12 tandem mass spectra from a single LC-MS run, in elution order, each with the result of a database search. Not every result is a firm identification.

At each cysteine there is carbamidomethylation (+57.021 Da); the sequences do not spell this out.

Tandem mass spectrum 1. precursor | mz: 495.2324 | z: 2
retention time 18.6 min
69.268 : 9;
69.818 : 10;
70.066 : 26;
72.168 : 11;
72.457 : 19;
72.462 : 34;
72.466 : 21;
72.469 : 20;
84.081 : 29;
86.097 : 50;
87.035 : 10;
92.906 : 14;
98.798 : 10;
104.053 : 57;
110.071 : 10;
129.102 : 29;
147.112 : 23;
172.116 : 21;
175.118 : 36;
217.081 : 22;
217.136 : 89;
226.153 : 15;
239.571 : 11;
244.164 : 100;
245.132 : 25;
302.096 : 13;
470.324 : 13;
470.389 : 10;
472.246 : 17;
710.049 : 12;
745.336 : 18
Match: MLEAGEDPK
P(correct): 90%
Matched intensity: 60%
Protein's organism: Nitrospira moscoviensis
Precursor neutral mass: 988.450 Da
Identified fragments: 70.066 is imm(P), 84.081 is imm(K-NH3), 86.097 is imm(L/I), 104.053 is imm(M), 129.102 is y1-H2O, 147.112 is y1, 217.136 is a2, 226.153 is y2-H2O, 244.164 is y2, 245.132 is b2, 302.096 is internal GED, 745.336 is y7

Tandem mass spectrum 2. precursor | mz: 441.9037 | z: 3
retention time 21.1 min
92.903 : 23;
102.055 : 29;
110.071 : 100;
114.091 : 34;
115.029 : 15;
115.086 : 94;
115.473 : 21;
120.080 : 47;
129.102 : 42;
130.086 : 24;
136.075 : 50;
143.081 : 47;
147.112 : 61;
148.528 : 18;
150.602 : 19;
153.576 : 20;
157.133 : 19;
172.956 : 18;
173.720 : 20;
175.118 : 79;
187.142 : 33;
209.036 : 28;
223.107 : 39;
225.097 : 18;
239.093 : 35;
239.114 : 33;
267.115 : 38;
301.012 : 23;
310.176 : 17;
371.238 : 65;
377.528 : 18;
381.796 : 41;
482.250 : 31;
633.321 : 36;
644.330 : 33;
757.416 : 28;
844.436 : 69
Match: AAVTHSLGSEPVR
P(correct): 99%
Matched intensity: 37%
Protein's organism: Nitrospira moscoviensis
Precursor neutral mass: 1322.689 Da
Identified fragments: 102.055 is imm(E), 110.071 is imm(H), 115.086 is a2, 143.081 is b2, 175.118 is y1, 371.238 is y3, 482.250 is y9-H2O++, 644.330 is y6, 757.416 is y7

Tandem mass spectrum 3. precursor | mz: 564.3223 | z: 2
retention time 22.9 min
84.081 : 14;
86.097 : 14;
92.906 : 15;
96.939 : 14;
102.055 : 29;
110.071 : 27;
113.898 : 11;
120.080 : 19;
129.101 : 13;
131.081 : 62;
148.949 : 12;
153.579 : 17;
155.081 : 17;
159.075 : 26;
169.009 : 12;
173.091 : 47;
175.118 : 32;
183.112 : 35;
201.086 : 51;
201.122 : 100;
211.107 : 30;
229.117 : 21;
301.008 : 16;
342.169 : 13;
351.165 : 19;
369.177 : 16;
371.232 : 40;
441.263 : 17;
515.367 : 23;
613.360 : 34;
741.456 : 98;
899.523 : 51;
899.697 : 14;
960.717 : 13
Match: DLLTGLKPDR
P(correct): 40%
Also possible: EVGTPEVLRK, probability 20%
More than one peptide fits the precursor and some of the fragments.
Precursor neutral mass: 1126.630 Da
Identified fragments, assuming the first: 84.081 is imm(K-NH3), 86.097 is imm(L/I), 131.081 is internal TG-CO, 159.075 is internal TG, 175.118 is y1, 201.122 is a2, 211.107 is b2-H2O, 229.117 is b2, 371.232 is b7++, 441.263 is y8-H2O++, 613.360 is b6, 741.456 is b7, 899.523 is y8

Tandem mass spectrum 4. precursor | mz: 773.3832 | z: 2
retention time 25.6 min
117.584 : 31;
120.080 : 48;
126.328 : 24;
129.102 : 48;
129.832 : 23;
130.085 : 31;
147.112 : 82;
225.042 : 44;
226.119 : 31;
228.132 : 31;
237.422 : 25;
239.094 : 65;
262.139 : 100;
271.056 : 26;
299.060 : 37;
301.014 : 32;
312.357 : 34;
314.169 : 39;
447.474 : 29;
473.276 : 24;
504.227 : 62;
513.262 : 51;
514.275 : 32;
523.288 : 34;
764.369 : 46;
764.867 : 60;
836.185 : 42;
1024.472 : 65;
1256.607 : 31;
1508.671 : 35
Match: QTGHRDTVEFLDK
P(correct): 90%
Matched intensity: 43%
Protein's organism: Nitrospira moscoviensis
Precursor neutral mass: 1544.752 Da
Identified fragments: 120.080 is imm(F), 129.102 is y1-H2O, 130.085 is y1-NH3, 147.112 is y1, 262.139 is y2, 504.227 is b9-NH3++, 764.369 is precursor-H2O++, 764.867 is precursor-NH3++, 1024.472 is b9

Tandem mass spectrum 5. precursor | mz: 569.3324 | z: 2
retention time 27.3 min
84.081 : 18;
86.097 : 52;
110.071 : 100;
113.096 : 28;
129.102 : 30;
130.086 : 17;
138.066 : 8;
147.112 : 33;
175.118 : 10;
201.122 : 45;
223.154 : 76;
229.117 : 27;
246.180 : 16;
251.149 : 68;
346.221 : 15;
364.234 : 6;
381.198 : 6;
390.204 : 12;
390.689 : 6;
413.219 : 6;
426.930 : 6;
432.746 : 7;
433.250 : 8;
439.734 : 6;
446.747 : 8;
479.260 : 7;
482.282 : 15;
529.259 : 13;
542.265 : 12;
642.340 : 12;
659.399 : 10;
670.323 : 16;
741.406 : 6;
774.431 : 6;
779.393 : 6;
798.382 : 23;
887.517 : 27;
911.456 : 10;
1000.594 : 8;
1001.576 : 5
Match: HLLDGKDIVK
P(correct): 99%
Matched intensity: 75%
Protein's organism: Nitrospira moscoviensis
Precursor neutral mass: 1136.650 Da
Identified fragments: 84.081 is imm(K-NH3), 86.097 is imm(L/I), 110.071 is imm(H), 129.102 is y1-H2O, 130.086 is y1-NH3, 147.112 is y1, 201.122 is internal LD-CO, 223.154 is a2, 229.117 is internal LD, 246.180 is y2, 251.149 is b2, 346.221 is b3-H2O, 364.234 is b3, 381.198 is b7-H2O++, 390.204 is b7++, 446.747 is b8++, 479.260 is b4, 659.399 is y6, 774.431 is y7, 779.393 is b7, 887.517 is y8, 1000.594 is y9

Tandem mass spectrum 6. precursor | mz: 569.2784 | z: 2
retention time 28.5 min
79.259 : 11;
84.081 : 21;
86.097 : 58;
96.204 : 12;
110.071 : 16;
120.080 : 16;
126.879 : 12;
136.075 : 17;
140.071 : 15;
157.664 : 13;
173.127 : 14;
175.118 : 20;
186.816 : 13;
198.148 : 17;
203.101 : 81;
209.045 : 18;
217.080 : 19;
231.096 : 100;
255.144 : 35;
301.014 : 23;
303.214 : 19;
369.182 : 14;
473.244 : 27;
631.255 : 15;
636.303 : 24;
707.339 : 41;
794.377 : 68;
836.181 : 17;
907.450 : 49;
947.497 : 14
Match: TELSAYSNPR
P(correct): 99%
Matched intensity: 65%
Protein's organism: Nitrospira moscoviensis
Precursor neutral mass: 1136.542 Da
Identified fragments: 86.097 is imm(L/I), 136.075 is imm(Y), 175.118 is y1, 203.101 is a2, 231.096 is b2, 255.144 is y2-NH3, 369.182 is y3-NH3, 473.244 is y4, 636.303 is y5, 707.339 is y6, 794.377 is y7, 907.450 is y8

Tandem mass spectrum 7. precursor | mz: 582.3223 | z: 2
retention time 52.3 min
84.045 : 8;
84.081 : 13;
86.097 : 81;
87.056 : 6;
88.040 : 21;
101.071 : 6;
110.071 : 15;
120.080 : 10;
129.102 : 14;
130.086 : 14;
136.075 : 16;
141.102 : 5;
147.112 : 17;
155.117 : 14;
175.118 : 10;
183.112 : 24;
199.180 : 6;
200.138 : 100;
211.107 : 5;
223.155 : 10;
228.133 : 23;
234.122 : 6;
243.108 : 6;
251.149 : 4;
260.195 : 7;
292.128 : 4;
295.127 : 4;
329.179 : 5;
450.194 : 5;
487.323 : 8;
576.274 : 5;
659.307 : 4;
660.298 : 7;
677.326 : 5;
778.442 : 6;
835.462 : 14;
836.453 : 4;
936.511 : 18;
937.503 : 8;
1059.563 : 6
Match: NLTGYQNLIK
P(correct): 99%
Matched intensity: 72%
Protein's organism: Nitrospira moscoviensis
Precursor neutral mass: 1162.630 Da
Identified fragments: 84.045 is imm(Q-NH3), 84.081 is imm(K-NH3), 86.097 is imm(L/I), 87.056 is a1, 101.071 is imm(Q), 129.102 is y1-H2O, 130.086 is y1-NH3, 136.075 is imm(Y), 147.112 is y1, 200.138 is a2, 211.107 is b2-NH3, 228.133 is b2, 243.108 is internal QN, 260.195 is y2, 292.128 is internal YQ, 329.179 is b3, 450.194 is internal TGYQ, 487.323 is y4, 659.307 is b6-H2O, 660.298 is b6-NH3, 677.326 is b6, 778.442 is y6, 835.462 is y7, 936.511 is y8

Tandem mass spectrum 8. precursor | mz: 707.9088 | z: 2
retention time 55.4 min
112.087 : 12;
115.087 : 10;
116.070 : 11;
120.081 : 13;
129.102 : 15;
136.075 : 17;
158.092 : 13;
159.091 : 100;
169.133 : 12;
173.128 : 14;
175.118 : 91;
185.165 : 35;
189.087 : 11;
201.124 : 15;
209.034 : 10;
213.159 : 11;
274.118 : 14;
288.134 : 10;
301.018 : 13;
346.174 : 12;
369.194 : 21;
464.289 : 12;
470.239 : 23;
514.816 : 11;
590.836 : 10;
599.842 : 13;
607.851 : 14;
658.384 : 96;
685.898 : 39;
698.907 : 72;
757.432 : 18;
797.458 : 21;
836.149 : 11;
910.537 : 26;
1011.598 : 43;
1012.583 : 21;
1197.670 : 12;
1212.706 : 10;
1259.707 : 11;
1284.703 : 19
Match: ISWTLRPVVSTR
P(correct): 90%
Matched intensity: 72%
Protein's organism: Nitrospira moscoviensis
Precursor neutral mass: 1413.803 Da
Identified fragments: 112.087 is imm(R-NH3), 158.092 is y1-NH3, 159.091 is imm(W), 173.128 is a2, 175.118 is y1, 189.087 is internal ST, 201.124 is b2, 274.118 is internal SW, 288.134 is internal WT, 346.174 is y3-NH3, 369.194 is b3-H2O, 464.289 is y8++, 470.239 is b4-H2O, 514.816 is y9++, 607.851 is y10++, 658.384 is y6, 698.907 is precursor-H2O++, 757.432 is b6, 797.458 is y7-NH3, 910.537 is y8-NH3, 1011.598 is y9-NH3, 1197.670 is y10-NH3, 1284.703 is y11-NH3

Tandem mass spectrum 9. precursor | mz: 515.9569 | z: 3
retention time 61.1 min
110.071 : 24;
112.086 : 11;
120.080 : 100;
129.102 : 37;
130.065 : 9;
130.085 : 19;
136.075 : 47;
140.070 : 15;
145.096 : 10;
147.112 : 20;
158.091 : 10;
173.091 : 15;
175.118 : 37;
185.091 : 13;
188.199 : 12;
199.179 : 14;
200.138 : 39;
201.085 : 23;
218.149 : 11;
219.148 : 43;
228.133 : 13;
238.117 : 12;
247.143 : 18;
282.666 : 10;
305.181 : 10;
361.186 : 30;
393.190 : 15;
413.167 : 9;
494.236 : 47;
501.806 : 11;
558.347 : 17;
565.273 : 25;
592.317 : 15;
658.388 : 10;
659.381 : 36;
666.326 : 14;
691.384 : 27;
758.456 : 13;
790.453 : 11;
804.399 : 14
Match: ETAELFRPLALSAK
P(correct): 90%
Matched intensity: 34%
Protein's organism: Nitrospira moscoviensis
Precursor neutral mass: 1544.849 Da
Identified fragments: 112.086 is imm(R-NH3), 120.080 is imm(F), 129.102 is y1-H2O, 130.085 is y1-NH3, 147.112 is y1, 200.138 is y2-H2O, 218.149 is y2, 305.181 is y3, 413.167 is b4-H2O, 501.806 is y9++, 558.347 is y10++, 658.388 is y12++
Probable co-eluting peptide: FVNIYEDTATSMR/3 at m/z 516.24, with 175.118 is y1, 247.143 is b2, 361.186 is b3, 393.190 is y3, 494.236 is y4, 565.273 is y5

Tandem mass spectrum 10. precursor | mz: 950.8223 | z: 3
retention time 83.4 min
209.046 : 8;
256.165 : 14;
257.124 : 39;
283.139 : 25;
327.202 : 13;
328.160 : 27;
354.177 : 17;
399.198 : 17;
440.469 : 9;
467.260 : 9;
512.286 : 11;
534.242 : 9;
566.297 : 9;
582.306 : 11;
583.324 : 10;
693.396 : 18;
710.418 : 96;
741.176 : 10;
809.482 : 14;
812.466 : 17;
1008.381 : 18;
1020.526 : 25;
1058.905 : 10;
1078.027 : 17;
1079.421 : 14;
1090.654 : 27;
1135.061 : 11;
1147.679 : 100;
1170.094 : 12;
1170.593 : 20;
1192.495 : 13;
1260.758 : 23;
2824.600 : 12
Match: AGQAALAIDGDDEPEHIGPIAVPPEVIR
P(correct): 90%
Matched intensity: 75%
Protein's organism: Nitrospira moscoviensis
Precursor neutral mass: 2849.445 Da
Identified fragments: 256.165 is internal AAL, 257.124 is b3, 327.202 is internal AALA, 328.160 is b4, 399.198 is b5, 512.286 is b6, 566.297 is b7-NH3, 583.324 is b7, 693.396 is y6-NH3, 710.418 is y6, 809.482 is y7, 812.466 is y15++, 1020.526 is y19++, 1078.027 is y20++, 1090.654 is y10, 1147.679 is y11, 1170.094 is y22++, 1170.593 is y22++ M+1, 1260.758 is y12

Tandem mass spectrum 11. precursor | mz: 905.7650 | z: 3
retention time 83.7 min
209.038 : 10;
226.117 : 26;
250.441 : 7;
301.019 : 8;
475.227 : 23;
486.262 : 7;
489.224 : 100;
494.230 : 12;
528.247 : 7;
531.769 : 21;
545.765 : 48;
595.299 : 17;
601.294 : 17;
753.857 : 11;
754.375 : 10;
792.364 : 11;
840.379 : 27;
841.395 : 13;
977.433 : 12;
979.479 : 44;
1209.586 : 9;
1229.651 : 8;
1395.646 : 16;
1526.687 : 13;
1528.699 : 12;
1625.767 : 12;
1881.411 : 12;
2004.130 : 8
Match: GQGGKDAPEHLVMGEVMPQFLDTMK
P(correct): 90%
Matched intensity: 72%
Protein's organism: Nitrospira moscoviensis
Precursor neutral mass: 2714.273 Da
Identified fragments: 226.117 is internal PQ, 489.224 is b10++, 494.230 is y4, 545.765 is b11++, 595.299 is b12++, 601.294 is internal PQFLD, 753.857 is b15++, 754.375 is y6, 840.379 is b9, 977.433 is b10, 979.479 is y8, 1209.586 is y10, 1395.646 is y12, 1526.687 is y13, 1625.767 is y14

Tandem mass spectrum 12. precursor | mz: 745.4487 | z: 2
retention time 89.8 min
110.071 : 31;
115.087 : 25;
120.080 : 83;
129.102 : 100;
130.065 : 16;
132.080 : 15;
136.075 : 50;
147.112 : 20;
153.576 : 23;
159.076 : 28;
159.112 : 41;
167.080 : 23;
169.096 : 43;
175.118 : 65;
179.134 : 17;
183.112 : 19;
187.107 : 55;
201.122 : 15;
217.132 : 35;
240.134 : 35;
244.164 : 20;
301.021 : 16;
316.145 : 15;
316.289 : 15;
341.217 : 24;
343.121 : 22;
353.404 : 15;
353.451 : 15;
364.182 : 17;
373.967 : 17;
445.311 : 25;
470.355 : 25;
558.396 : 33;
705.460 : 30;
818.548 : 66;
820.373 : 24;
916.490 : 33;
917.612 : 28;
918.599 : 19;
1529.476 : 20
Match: VSASDLVLFLGLKK
P(correct): 99%
Matched intensity: 46%
Protein's organism: Nitrospira moscoviensis
Precursor neutral mass: 1488.883 Da
Identified fragments: 120.080 is imm(F), 129.102 is y1-H2O, 147.112 is y1, 159.112 is a2, 169.096 is b2-H2O, 187.107 is b2, 240.134 is b3-H2O, 445.311 is y4, 558.396 is y5, 705.460 is y6, 818.548 is y7, 917.612 is y8

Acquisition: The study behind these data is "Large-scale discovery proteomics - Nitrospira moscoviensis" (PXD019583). The biological source of the sample is Nitrospira moscoviensis. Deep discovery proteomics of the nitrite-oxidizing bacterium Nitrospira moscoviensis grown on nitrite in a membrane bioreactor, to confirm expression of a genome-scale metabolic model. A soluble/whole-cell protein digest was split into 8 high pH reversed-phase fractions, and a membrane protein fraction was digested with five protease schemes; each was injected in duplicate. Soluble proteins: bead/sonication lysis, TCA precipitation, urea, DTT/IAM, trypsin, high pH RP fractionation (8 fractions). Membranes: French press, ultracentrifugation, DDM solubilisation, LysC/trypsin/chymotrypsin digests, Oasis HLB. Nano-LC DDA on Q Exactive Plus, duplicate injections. The sample: run type: fraction series; strain: M-1; genome: NZ_CP011801.1; material: cells; medium: NOB mineral salts medium with nitrite; setting: membrane bioreactor, steady state; extract: soluble protein fraction, high pH reversed-phase fractionated; fraction: high pH fraction 8. The sample was digested using trypsin.